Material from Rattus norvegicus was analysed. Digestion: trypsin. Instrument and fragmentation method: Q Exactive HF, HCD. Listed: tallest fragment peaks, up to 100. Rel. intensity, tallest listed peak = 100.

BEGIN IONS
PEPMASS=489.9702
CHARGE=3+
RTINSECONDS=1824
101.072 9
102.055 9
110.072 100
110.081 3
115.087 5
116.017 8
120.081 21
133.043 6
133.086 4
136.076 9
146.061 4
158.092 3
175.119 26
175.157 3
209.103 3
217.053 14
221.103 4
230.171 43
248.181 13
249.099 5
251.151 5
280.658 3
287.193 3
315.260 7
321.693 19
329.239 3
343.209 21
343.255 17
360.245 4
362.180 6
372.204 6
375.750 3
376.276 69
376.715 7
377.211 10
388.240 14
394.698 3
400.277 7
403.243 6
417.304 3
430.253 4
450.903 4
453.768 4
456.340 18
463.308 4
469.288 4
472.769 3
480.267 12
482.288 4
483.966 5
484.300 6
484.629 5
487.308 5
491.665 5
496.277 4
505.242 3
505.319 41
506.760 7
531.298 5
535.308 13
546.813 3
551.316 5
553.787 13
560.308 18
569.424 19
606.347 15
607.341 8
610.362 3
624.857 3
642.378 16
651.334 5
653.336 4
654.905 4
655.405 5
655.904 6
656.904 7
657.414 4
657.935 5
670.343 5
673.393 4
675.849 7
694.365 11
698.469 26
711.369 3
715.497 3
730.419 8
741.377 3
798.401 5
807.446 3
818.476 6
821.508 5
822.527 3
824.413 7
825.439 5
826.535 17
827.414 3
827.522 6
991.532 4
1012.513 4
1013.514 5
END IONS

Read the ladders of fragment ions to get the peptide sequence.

Precursor: m/z 489.9702; charge: 3+; neutral mass: 1466.889 Da.

y series, read from the C-terminus, beginning at water plus a proton (19.018):
y1 376.276: +357.258 = K(+229.16)
y2 505.319: +129.043 = E
y3 642.378: +137.059 = H
Between the last y ion and the whole peptide (MH+): 825.52 = a gap, not read here

From the N-terminus, the b series, with one proton (1.007) as its origin:
b1 343.255: +342.248 = L/I with the terminal +229.16
b2 456.340: +113.085 = L/I
b3 569.424: +113.084 = L/I
b4 698.469: +129.045 = E

Between the cleavages of b 698.469 and y 642.378, by the precursor mass: 128.06 = Q

The peptide [TMT6plex]-ILLEQHEK[TMT6plex] is the match, with a theoretical mass of 1466.886 Da. The ladders do not distinguish L from I.

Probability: 99%
Fragment assignments: 110.072 (Imm-H); 376.276 (y1+); 230.171 (cleaved tag); 505.319 (y2+); 698.469 (b4+); 321.693 (y3++); 569.424 (b3+); 456.340 (b2+); 343.255 (b1+); 642.378 (y3+); 377.211 (y4-NH3++); 101.072 (Imm-Q); 102.055 (Imm-E); 376.715 (y4-H2O++); 315.260 (a1+); 484.300 (precursor-H2O+++ isotope); 487.308 (y2-H2O+); 483.966 (precursor-H2O+++); 546.813 (b7++)